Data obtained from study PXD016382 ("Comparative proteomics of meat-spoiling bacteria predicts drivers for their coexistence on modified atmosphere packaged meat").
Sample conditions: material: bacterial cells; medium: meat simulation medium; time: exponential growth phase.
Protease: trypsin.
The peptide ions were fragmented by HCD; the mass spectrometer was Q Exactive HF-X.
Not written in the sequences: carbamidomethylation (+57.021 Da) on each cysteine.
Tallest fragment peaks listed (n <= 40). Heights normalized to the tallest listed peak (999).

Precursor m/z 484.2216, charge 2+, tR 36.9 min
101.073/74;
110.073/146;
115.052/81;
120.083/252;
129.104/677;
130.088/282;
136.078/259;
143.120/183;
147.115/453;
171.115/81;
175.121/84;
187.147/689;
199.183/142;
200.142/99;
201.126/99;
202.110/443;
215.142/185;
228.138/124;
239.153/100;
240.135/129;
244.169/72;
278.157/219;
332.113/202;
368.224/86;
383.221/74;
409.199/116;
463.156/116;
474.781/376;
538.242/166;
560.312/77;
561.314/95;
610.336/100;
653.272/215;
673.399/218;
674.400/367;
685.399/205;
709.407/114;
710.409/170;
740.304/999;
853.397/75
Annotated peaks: 147.115 -> y_1+ +K, 278.157 -> y_2+ +M, 409.199 -> y_3+ +M, 538.242 -> y_4+ +E, 653.272 -> y_5+ +D, 740.304 -> y_6+ +S, 853.397 -> y_7+ +L, 115.052 -> b_2+ +GG, 228.138 -> b_3+ +L, 129.104 -> y_1-H2O+, 130.088 -> y_1-NH3+, 200.142 -> a_3+, 332.113 -> int. SDE, 463.156 -> int. SDEM
Match: GGLSDEMMK - 99%
Mods: none; Mass error: +14.0 ppm; Bond coverage: 7 of 8; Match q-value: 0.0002; Organism: Carnobacterium divergens; Measured neutral mass: 966.429 Da; Order not fixed by the main ion series: none